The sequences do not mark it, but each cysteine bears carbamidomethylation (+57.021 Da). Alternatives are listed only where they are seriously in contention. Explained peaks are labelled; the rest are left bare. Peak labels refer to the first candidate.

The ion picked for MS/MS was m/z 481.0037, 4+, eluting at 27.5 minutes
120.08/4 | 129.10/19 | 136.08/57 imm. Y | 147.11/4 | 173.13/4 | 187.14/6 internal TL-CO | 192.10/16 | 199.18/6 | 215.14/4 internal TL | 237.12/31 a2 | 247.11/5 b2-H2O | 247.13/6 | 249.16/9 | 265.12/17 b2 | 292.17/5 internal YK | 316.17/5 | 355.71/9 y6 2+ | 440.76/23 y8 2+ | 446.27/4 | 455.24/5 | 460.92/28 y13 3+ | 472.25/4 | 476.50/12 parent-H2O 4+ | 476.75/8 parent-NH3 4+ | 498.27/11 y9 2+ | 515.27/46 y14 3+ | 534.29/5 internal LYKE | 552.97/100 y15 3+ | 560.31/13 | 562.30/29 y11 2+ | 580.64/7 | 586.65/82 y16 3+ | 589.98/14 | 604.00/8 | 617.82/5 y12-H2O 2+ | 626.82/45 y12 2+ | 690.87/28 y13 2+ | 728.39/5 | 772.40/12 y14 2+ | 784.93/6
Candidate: YTLYKEGADGLPQRPGR
Assignment confidence: 99%
Modified residues: none
Molecular formula: C85H133N25O26
Theoretical neutral mass: 1919.9854 Da
Share of listed intensity explained: 80%
Observed mass: 1919.986 Da
Residues whose order the peaks leave open: G7-A8, G10-L11, P12-R17

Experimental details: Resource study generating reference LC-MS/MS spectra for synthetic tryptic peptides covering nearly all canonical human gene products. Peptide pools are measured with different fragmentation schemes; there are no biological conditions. Conditions of this sample: run type: standard. The data were collected using HCD fragmentation. Material: synthetic peptides.